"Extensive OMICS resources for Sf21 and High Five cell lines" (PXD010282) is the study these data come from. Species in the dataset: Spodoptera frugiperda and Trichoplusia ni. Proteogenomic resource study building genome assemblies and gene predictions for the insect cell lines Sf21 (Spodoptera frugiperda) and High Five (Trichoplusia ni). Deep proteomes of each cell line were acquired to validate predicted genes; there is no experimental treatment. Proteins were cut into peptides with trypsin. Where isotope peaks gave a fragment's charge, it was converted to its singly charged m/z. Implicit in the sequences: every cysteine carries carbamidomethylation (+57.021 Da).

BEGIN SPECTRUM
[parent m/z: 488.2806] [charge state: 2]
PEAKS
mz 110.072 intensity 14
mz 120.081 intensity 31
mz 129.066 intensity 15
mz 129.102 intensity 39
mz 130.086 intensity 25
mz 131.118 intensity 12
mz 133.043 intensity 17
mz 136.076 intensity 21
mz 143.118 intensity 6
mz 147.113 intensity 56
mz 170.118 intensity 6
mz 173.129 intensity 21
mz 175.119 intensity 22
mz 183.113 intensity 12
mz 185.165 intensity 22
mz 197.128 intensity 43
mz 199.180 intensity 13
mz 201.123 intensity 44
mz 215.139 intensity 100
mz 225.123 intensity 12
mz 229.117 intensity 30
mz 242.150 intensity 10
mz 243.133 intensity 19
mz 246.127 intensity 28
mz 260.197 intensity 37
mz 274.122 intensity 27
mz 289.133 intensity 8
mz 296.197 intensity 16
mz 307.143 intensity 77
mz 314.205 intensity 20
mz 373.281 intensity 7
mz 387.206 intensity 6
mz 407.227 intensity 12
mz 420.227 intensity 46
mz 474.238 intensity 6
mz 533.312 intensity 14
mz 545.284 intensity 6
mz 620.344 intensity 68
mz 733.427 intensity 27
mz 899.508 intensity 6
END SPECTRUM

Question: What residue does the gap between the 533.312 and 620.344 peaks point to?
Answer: Gap 87.032: serine (S), residue mass 87.032.

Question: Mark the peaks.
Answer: y1-H2O = 129.102 | y1-NH3 = 130.086 | Imm-C(cam) = 133.043 | y1 = 147.113 | internal-IS-CO = 173.129 | internal-IS-H2O = 183.113 | internal-IS = 201.123 | a2 = 215.139 | b2-H2O = 225.123 | b2 = 243.133 | internal-LC-CO = 246.127 | internal-LC = 274.122 | y2-H2O = 289.133 | internal-IIS-H2O = 296.197 | y2 = 307.143 | internal-IIS = 314.205 | internal-ILC = 387.206 | y3 = 420.227 | internal-SILC = 474.238 | y4 = 533.312 | y5 = 620.344 | y6 = 733.427

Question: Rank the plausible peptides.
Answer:
1. EIISILCK, fairly confident
2. EILSILCK, doubtful
These differ only by I and L, which have the same mass.

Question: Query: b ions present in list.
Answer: b2.

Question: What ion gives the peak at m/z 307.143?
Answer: Assignment for m/z 307.143: y2, i.e. the last 2 residues (CK), charge 1+.

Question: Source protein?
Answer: Nuclear valosin-containing protein-like (LOC118267430, A0A2H1WAY0, Spodoptera frugiperda), residues 386 to 393 (other genes whose proteins hold it: 1).